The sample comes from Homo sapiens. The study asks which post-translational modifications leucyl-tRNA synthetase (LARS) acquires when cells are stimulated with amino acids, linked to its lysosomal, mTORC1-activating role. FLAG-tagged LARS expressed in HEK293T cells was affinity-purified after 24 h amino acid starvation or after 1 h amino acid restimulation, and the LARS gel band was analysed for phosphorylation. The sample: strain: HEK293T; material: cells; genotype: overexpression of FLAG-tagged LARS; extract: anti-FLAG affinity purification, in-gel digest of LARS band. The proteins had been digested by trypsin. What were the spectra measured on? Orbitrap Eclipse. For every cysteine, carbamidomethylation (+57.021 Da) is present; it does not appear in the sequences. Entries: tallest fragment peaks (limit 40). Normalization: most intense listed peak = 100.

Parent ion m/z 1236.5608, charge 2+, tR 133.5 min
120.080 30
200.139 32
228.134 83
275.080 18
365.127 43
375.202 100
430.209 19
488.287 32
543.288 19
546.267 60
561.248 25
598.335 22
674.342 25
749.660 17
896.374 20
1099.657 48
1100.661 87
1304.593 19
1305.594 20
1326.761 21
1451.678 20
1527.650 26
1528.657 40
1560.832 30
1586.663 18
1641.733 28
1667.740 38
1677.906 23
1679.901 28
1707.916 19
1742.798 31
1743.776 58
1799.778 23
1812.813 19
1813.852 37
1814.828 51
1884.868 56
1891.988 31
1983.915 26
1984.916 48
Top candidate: MPFGQLMSEFGGSGTGGWVHGVSF [0.90]
Precursor mass error: +1.3 ppm
Share of listed intensity explained: 24%
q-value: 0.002
Measured neutral mass: 2471.107 Da
Peptide ends: one end was not made by the enzyme
Fragment ions:
y5: 546.267
y14: 1304.593
y15: 1451.678
y17: 1667.740
b5: 561.248
b6: 674.342
b15: 1527.650
b17: 1641.733
Imm-F: 120.080
y14 13C: 1305.594
b15 13C: 1528.657